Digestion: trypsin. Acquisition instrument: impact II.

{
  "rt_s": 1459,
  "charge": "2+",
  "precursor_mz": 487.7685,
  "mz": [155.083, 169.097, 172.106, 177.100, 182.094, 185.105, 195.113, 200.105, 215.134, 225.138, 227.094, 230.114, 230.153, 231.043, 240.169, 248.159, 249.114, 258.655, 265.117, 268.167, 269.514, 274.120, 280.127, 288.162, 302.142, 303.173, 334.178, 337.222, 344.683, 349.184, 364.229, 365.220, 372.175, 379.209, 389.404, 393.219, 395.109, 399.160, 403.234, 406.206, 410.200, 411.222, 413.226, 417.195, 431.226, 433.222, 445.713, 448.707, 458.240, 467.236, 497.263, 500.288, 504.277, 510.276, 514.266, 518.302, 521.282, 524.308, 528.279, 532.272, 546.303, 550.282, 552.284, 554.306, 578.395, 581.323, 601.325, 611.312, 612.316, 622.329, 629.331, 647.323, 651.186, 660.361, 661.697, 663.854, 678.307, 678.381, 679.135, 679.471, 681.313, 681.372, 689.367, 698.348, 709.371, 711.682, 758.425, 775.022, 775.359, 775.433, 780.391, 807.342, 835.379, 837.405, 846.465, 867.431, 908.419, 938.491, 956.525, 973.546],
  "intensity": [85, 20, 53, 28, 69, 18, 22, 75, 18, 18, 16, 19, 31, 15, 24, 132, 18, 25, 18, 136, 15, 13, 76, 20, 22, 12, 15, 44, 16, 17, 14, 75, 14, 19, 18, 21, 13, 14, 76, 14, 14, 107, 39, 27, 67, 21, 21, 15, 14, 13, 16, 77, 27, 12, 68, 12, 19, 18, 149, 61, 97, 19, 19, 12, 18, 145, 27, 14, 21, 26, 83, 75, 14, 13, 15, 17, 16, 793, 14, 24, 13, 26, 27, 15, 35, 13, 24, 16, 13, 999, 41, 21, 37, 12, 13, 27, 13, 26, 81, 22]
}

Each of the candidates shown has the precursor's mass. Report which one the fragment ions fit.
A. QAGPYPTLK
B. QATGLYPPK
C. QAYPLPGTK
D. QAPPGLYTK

Option D. The number of matched b and y ions is 3 for A, 4 for B, 4 for C and 8 for D.

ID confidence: 0.99
Ion assignments: {"y2": 248.159, "y3": 411.222, "y4": 524.308, "y5": 581.323, "y6": 678.381, "y7": 775.433, "y8": 846.465, "b2": 200.105, "y2-H2O": 230.153, "y3-H2O": 393.219, "y6-H2O": 660.361, "y7-H2O++": 379.209, "b2-H2O": 182.094, "b3-NH3": 280.127, "b5-H2O": 433.222, "b6-H2O": 546.303, "b7-H2O": 709.371, "a2": 172.106, "int AP": 169.097, "int PP": 195.113, "int YT": 265.117, "int PGL": 268.167, "int PPGL": 365.220, "int PGLY": 431.226, "int PPGLY": 528.279, "int PGLYT": 532.272, "int PPGLYT": 629.331}